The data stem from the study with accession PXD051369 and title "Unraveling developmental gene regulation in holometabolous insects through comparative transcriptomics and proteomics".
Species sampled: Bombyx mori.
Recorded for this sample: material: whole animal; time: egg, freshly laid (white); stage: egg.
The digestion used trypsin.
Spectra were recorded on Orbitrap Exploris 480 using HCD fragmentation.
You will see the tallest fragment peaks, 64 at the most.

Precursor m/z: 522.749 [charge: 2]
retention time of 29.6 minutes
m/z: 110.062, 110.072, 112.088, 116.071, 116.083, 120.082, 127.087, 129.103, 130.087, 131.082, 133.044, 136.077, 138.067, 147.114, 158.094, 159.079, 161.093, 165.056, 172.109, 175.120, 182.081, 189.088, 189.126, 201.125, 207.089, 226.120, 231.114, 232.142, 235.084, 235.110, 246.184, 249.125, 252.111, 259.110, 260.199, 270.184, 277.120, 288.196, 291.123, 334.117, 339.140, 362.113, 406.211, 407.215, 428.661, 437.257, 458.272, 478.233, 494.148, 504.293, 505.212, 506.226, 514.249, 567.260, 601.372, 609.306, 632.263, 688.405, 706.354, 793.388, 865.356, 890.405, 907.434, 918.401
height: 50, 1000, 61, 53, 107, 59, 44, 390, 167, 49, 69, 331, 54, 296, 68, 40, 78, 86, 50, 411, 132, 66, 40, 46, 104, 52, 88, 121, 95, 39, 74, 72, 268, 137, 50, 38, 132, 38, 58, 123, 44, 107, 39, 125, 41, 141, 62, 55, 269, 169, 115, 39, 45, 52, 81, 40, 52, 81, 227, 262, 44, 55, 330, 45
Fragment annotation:
m/z 110.072: immonium H
m/z 112.088: immonium R-NH3
m/z 136.077: immonium Y
m/z 158.094: y1-NH3
m/z 175.120: y1
m/z 235.084: b2-NH3
m/z 252.111: b2
m/z 339.140: b3
m/z 437.257: y3
m/z 609.306: y5
m/z 706.354: y6
m/z 793.388: y7
m/z 890.405: y8-NH3
m/z 907.434: y8
Leading candidate: HNSPGDYVR
Assignment confidence: 0.99
Next best: n/a
Monoisotopic mass: 1043.4785 Da
Bond coverage: 6 of 8
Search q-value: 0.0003
Source protein: Histone deacetylase complex subunit SAP18 (A0A8R1WHE9)
Organism: Bombyx mori
Stretches of unproven order: G5-D6, Y7-V8